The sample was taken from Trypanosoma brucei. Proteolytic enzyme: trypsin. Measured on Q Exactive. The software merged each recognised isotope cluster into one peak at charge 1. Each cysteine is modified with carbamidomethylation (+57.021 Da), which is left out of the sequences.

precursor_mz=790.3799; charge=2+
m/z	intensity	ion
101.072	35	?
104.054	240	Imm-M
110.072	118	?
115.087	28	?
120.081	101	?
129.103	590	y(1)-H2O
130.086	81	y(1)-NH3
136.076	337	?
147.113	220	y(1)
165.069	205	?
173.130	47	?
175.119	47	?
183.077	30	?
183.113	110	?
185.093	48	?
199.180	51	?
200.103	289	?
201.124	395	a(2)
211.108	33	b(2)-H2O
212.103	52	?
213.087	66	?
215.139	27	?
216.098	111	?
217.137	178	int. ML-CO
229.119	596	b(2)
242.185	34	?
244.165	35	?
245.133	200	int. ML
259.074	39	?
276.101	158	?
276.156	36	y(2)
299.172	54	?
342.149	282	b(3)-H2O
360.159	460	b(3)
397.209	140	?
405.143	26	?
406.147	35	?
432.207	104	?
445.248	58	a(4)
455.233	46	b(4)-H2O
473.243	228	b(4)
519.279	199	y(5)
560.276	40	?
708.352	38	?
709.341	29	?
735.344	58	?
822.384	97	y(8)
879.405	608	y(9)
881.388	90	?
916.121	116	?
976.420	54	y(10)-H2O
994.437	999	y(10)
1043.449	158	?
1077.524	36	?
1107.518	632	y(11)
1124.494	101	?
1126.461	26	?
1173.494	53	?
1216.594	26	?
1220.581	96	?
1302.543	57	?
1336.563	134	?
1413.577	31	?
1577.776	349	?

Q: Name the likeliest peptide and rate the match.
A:
- EVMLIDGSTDSGVEK: 99%